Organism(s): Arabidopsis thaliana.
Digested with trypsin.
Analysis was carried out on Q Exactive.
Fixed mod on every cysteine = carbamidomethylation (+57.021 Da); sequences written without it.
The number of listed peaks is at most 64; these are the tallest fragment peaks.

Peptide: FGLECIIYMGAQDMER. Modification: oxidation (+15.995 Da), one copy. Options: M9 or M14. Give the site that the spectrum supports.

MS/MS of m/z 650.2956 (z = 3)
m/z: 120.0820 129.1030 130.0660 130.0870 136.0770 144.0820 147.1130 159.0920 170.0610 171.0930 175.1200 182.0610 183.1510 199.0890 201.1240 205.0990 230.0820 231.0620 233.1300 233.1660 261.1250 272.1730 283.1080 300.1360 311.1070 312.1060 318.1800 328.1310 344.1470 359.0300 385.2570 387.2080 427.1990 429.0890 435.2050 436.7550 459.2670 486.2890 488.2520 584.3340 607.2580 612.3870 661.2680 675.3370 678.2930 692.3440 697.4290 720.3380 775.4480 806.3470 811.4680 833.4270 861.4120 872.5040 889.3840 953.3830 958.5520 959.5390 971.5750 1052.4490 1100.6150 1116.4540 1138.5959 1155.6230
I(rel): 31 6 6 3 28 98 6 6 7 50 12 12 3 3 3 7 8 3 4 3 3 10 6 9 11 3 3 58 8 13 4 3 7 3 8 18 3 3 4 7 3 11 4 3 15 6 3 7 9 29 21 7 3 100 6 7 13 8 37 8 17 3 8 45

The site is M9, that is, FGLECIIYM[Oxidation]GAQDMER. It is M9, and not M14, that fits y3 at 435.2050, y5 at 678.2930 and y7 at 806.3470.

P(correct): 99%
Fragment annotation:
175.1200 → y1
435.2050 → y3
678.2930 → y5
806.3470 → y7
953.3830 → y8
1116.4540 → y9
205.0990 → b2
318.1800 → b3
607.2580 → b5
720.3380 → b6
833.4270 → b7
661.2680 → y5-NH3
889.3840 → y8-CH4SO
1052.4490 → y9-CH4SO
692.3440 → a6
120.0820 → immonium F
136.0770 → immonium Y